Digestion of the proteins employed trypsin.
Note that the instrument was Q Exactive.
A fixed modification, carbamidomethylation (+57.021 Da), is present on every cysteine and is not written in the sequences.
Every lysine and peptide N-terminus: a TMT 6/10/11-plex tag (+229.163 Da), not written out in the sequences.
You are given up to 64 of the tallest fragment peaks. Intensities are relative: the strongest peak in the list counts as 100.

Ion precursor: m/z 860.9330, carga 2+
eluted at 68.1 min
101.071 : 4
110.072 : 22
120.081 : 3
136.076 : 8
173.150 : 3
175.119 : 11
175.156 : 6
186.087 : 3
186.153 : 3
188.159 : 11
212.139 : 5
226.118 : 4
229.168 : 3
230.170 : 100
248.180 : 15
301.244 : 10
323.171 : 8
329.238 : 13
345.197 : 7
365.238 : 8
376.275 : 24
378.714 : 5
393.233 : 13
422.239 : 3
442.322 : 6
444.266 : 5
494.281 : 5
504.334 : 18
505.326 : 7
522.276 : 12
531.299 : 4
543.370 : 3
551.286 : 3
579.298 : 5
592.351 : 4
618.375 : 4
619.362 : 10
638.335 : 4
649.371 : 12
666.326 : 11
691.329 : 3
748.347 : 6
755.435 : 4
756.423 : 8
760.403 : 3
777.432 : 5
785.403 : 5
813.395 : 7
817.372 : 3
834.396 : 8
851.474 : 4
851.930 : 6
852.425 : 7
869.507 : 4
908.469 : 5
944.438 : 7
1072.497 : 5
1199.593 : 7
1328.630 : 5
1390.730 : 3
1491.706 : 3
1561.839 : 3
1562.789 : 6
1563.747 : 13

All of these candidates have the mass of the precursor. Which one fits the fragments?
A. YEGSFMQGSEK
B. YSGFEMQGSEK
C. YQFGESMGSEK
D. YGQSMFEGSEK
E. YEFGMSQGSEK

The answer is A.

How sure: 0.99
Marked peaks: imm(Q) at 101.071, imm(F) at 120.081, imm(Y) at 136.076, tag ion at 230.170, a1 at 365.238, y1 at 376.275, b1 at 393.233, a2 at 494.281, b2 at 522.276, b3 at 579.298, y3 at 592.351, a4 at 638.335, y4 at 649.371, b4 at 666.326, y5-NH3 at 760.403, y5 at 777.432, a5 at 785.403, b5 at 813.395, prec-H2O 2+ at 851.930, prec-NH3 2+ at 852.425, y6 at 908.469, b6 at 944.438, b7 at 1072.497, y9 at 1199.593, y10 at 1328.630